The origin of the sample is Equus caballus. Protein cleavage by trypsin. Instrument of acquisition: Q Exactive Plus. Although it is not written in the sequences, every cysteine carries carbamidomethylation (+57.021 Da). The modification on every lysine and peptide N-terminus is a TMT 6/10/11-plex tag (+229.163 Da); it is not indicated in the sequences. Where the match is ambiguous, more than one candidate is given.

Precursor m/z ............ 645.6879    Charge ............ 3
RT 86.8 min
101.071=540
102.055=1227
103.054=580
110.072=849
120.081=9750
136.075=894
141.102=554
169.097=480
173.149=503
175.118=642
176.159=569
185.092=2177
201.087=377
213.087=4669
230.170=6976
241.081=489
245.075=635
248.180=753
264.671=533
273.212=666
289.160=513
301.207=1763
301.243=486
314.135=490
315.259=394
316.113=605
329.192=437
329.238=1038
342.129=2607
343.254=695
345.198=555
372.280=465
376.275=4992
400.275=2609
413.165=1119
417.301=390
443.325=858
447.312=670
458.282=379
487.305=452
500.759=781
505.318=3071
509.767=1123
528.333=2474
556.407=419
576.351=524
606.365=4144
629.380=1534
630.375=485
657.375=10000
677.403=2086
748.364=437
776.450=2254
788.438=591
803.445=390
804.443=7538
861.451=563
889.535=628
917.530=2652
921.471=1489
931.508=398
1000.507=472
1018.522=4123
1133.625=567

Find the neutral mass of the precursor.
First m/z − 1.00728, then × 3: 1934.042 Da.

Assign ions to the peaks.
657.38 b4, 120.08 immonium F, 804.44 b5, 230.17 cleaved tag, 376.28 y1, 213.09 PD internal, 606.37 y3, 1018.52 y7, 505.32 y2, 917.53 b6, 400.28 b2, 342.13 PDE internal, 528.33 b3, 776.45 a5, 185.09 PD-CO internal, 677.40 y4, 301.21 b1, 629.38 a4, 921.47 y6, 102.06 immonium E, 509.77 y7++, 413.17 PDEA internal, 500.76 y7-H2O++, 273.21 a1, 245.08 DE internal, 889.54 a6, 316.11 DEA internal, 788.44 y5-H2O, 101.07 immonium Q, 1000.51 y7-H2O, 372.28 a2, 487.31 y2-H2O, 201.09 EA internal

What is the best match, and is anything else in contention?
* AVQEFIPDEATEK | very high, 99%

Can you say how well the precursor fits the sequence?
That is an error of +0.8 ppm, since the calculated m/z is 645.6874.

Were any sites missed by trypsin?
No.

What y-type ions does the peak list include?
y1, y2, y3, y4, y6 and y7.